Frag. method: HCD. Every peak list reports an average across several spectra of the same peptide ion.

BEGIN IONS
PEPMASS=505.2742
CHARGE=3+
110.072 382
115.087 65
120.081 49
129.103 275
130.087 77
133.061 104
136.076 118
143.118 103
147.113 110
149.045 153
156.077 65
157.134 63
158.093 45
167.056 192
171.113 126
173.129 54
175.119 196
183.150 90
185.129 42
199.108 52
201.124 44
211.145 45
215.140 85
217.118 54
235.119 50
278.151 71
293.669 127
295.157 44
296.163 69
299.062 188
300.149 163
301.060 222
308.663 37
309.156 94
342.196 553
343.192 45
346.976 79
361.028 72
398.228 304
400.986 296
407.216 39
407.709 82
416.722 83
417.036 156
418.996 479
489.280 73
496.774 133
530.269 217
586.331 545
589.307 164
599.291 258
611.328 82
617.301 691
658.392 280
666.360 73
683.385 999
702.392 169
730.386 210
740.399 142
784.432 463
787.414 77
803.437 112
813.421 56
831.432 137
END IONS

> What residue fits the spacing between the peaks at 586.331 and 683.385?
Peak-to-peak difference 97.054; matches proline (P), residue mass 97.053.

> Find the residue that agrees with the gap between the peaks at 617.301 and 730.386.
Delta = 113.085; match: leucine or isoleucine (L/I) (residue mass 113.084).

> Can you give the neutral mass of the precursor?
In daltons, 1512.801, from (m/z − 1.00728) × 3.

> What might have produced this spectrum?
RSATNSITPPSQVR [0.99]

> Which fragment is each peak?
b3^2 = 158.093, internal-TP-CO = 171.113, internal-SI-CO = 173.129, y1 = 175.119, internal-TP = 199.108, internal-SI = 201.124, internal-IT = 215.140, internal-TPP-H2O = 278.151, y5^2 = 293.669, internal-TPP = 296.163, b6-H2O^2 = 300.149, b6^2 = 309.156, y6^2 = 342.196, b8-H2O^2 = 407.216, b8-NH3^2 = 407.709, y4 = 489.280, b5 = 530.269, y5 = 586.331, a6 = 589.307, b6-H2O = 599.291, b6 = 617.301, y6-NH3 = 666.360, y6 = 683.385, a7 = 702.392, b7 = 730.386, y7 = 784.432, a8 = 803.437, b8-H2O = 813.421, b8 = 831.432

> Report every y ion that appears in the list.
y1, y4, y5, y6 and y7.

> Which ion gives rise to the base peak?
Peak m/z 683.385 -> y6: the last 6 residues (PPSQVR), charge 1+.